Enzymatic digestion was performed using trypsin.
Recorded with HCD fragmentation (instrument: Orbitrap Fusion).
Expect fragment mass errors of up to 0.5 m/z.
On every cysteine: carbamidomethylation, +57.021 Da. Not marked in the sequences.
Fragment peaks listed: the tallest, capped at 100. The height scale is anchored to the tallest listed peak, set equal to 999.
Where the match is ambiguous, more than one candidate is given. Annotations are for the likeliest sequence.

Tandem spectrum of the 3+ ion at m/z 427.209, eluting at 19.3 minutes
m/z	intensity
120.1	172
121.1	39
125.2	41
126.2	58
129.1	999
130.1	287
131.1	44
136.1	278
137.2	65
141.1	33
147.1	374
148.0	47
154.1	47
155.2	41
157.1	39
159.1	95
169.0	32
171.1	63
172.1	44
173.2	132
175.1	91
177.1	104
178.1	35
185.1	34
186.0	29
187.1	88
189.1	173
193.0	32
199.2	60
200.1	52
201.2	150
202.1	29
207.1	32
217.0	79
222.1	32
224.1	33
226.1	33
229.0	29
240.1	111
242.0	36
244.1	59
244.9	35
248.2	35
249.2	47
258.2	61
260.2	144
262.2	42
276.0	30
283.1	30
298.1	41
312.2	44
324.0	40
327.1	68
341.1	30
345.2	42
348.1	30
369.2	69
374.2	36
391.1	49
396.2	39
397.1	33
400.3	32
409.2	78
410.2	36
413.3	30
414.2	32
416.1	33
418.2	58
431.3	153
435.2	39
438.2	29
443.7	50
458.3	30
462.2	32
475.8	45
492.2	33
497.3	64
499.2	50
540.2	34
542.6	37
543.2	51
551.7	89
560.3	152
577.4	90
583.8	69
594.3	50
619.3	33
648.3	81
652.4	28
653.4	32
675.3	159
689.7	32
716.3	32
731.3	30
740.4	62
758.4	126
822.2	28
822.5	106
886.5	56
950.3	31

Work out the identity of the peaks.
147.1,y1
260.2,y2
374.2,y3
431.3,y4
560.3,y5
675.3,y6
822.5,y7
475.8,y8^2
201.2,b2
458.3,b4
129.1,y1-H2O
173.2,a2

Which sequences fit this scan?
- LSEKM[+15.9949]DEGNLK (prob. 99%)

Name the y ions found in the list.
y1, y2, y3, y4, y5, y6, y7 and y8.

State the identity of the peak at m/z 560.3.
m/z 560.3 is identified as y5, representing the last 5 residues (EGNLK), charge 1+.